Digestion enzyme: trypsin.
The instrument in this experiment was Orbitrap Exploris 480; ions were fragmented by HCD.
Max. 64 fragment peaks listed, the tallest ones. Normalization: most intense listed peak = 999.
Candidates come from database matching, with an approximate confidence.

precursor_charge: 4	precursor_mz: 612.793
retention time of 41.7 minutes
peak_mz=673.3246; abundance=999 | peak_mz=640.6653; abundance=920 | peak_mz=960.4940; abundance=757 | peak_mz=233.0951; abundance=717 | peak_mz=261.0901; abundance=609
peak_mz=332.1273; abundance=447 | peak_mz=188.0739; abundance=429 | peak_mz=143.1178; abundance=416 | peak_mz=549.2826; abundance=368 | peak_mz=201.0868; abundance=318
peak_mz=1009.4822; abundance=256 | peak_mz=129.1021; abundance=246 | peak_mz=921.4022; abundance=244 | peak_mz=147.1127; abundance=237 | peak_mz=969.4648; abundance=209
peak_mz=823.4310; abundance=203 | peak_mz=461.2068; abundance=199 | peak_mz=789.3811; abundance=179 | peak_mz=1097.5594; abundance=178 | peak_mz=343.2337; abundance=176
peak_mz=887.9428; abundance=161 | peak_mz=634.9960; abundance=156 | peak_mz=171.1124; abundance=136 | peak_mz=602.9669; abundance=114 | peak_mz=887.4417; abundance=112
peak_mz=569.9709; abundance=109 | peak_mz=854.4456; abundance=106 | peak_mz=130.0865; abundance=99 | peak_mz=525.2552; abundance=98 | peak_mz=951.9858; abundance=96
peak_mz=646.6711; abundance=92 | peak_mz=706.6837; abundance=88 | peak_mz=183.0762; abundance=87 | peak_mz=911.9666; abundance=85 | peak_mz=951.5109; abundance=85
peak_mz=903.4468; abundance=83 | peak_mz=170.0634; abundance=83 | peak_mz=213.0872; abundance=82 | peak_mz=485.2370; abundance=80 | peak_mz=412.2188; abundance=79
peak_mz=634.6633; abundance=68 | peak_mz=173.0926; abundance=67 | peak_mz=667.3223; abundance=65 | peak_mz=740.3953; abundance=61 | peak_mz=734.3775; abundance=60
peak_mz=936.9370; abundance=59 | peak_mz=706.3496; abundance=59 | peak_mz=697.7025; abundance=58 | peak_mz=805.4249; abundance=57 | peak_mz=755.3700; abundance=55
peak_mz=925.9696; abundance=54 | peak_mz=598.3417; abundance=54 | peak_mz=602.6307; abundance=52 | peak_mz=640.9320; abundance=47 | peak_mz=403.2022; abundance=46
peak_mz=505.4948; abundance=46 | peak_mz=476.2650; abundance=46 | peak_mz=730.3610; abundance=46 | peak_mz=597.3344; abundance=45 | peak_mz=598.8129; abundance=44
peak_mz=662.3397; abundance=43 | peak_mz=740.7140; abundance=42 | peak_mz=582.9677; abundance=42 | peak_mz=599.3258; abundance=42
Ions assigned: y1 +K 147.11 | y3 +PV 343.23 | y8 921.40 | y8 2+ 461.21 | y9 2+ +K 525.26 | y13 2+ 789.38 | y15 2+ +VE 903.45 | y15 3+ 602.63 | y17 2+ +PD 1009.48 | y17 3+ 673.32 | y18 3+ +V 706.35 | b2 +ME 261.09 | b3 +A 332.13 | y1-H2O 129.10 | y1-NH3 130.09 | y6-H3PO4 597.33 | y8-H3PO4 823.43 | y8-H3PO4 2+ 412.22 | y9-H3PO4 2+ 476.27 | y13-H3PO4 2+ 740.40 | y16-H3PO4 2+ 911.97 | y17-H3PO4 2+ 960.49 | b13-H2O 2+ 755.37 | a2 233.10 | internal AV-CO 143.12 | internal AV 171.11 | internal EA-CO 173.09 | internal EA-H2O 183.08 | internal EA 201.09 | internal PD 213.09 | y18 3+ isotope 706.68
Top candidate: MEAVPDVERKEDKPEGQS(+79.97)PVK
Match probability: 0.95
Modified residues: phosphorylation on S18; Formula: C100H167N28O39PS; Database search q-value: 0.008; Precursor neutral mass: 2447.143 Da; Residues whose order the peaks leave open: M1-E2, P5-D6, V7-E8, R9-D12, P14-S18, P19-V20